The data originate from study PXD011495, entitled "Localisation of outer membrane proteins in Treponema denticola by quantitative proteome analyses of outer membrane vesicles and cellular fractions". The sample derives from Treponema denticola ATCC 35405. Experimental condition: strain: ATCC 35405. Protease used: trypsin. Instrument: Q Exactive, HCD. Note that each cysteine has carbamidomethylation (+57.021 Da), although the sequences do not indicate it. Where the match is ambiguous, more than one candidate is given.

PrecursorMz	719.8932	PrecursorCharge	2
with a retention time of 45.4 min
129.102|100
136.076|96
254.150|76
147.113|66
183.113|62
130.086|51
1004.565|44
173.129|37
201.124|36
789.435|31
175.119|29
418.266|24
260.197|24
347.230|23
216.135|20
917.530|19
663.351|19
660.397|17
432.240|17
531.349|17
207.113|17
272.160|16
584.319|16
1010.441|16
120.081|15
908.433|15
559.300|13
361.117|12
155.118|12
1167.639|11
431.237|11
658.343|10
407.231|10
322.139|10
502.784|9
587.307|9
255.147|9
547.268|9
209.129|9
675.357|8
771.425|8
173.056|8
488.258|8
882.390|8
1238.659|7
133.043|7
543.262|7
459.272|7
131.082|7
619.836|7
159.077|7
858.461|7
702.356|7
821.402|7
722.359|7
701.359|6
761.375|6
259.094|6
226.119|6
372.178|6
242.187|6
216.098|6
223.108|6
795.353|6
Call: LSAYSKEEIASLK
Certainty: 99%
Calculated mass: 1437.7715 Da
Matched intensity: 75%
Backbone bonds with an ion: 12 of 12
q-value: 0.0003
Protein: Glutamyl-tRNA(Gln) amidotransferase subunit A (gatA, Q73Q68)
Protein positions: 254-266
Precursor neutral mass: 1437.772 Da
Peak annotations: 147.113 = y1, 260.197 = y2, 347.230 = y3, 418.266 = y4, 531.349 = y5, 660.397 = y6, 789.435 = y7, 917.530 = y8, 459.272 = y8(2+), 1004.565 = y9, 502.784 = y9(2+), 1167.639 = y10, 584.319 = y10(2+), 1238.659 = y11, 619.836 = y11(2+), 663.351 = y12(2+), 201.124 = b2, 272.160 = b3, 908.433 = b8, 129.102 = y1-18, 130.086 = y1-17, 242.187 = y2-18, 771.425 = y7-18, 183.113 = b2-18, 254.150 = b3-18, 761.375 = b7-18, 173.129 = a2, 131.082 = internal SA-28, 159.077 = internal SA, 216.135 = internal SK, 259.094 = internal EE, 322.139 = internal SAY, 372.178 = internal EEI, 136.076 = imm(Y)